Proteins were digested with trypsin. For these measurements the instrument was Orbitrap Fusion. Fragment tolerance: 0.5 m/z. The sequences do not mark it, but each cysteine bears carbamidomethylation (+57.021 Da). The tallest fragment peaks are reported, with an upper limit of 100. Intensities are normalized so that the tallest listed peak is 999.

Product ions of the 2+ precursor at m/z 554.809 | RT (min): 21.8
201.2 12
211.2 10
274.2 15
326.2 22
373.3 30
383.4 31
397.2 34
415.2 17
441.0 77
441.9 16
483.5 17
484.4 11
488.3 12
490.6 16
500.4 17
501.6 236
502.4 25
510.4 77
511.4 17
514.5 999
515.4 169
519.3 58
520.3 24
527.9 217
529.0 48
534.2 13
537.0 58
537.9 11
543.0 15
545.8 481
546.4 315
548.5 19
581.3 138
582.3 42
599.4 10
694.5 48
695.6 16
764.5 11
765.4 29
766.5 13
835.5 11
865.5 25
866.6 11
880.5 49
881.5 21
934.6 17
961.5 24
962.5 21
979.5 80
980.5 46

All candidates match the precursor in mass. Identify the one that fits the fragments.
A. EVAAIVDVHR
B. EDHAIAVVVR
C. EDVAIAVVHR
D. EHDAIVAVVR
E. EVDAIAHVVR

Option E: EVDAIAHVVR.

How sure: 99%
Fragment assignments:
274.2 → y2
326.2 → b3-H2O
373.3 → y3
383.4 → y7^2+
397.2 → b4-H2O
441.0 → y8^2+
510.4 → y4
511.4 → y4 isotope
545.8 → parent-H2O^2+
581.3 → y5
694.5 → y6
695.6 → y6 isotope
765.4 → y7
766.5 → y7 isotope
880.5 → y8
881.5 → y8 isotope
961.5 → y9-H2O
979.5 → y9
980.5 → y9 isotope